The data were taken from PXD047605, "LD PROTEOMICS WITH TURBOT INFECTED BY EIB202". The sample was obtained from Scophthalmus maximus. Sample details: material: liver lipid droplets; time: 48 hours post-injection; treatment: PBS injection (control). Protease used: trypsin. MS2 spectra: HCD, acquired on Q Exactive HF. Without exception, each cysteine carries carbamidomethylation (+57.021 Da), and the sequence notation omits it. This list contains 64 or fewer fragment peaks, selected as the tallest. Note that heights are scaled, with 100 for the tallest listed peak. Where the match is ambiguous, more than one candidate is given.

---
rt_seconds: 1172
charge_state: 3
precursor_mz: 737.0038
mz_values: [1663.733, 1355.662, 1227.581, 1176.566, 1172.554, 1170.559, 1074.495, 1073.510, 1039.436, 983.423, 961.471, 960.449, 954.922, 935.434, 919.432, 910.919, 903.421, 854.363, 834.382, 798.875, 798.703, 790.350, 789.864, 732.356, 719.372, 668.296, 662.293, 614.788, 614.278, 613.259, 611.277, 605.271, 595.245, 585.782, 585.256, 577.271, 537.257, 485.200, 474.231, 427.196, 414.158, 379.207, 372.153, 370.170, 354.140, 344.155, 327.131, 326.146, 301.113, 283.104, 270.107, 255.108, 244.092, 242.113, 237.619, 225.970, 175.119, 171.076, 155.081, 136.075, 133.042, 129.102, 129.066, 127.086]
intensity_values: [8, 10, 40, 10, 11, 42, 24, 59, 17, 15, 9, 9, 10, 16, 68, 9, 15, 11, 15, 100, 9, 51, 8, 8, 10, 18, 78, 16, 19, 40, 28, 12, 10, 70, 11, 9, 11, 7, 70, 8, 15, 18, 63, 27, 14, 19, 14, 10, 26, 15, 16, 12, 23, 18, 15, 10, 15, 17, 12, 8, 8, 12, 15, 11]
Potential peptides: {"GDAGAP(ox)GAP(ox)GAQGPP(ox)GLQGMP(ox)GER": "likely, 75%"}
Assignments: 127.09 (int(GP-CO)), 129.07 (int(AG)), 155.08 (int(GP)), 171.08 (int(P(ox)G)), 175.12 (y(1)), 237.62 (y(4)^2+), 242.11 (int(GAP(ox))), 244.09 (b(3)), 283.10 (b(4)-H2O), 301.11 (b(4)), 344.16 (y(3)-NH3), 354.14 (b(5)-H2O), 370.17 (int(P(ox)GAQ)), 372.15 (b(5)), 427.20 (int(P(ox)GAQG)), 474.23 (y(4)), 485.20 (b(6)), 537.26 (y(10)^2+), 577.27 (y(11)-NH3^2+), 585.78 (y(11)^2+), 595.25 (b(8)-H2O), 605.27 (y(5)), 613.26 (b(8)), 662.29 (y(6)), 789.86 (y(16)-H2O^2+), 790.35 (y(7)), 798.88 (y(16)^2+), 834.38 (y(17)^2+), 854.36 (b(11)), 910.92 (y(19)-NH3^2+), 919.43 (y(19)^2+), 960.45 (y(9)), 1039.44 (b(13)), 1073.51 (y(10)), 1170.56 (y(11)), 1227.58 (y(12))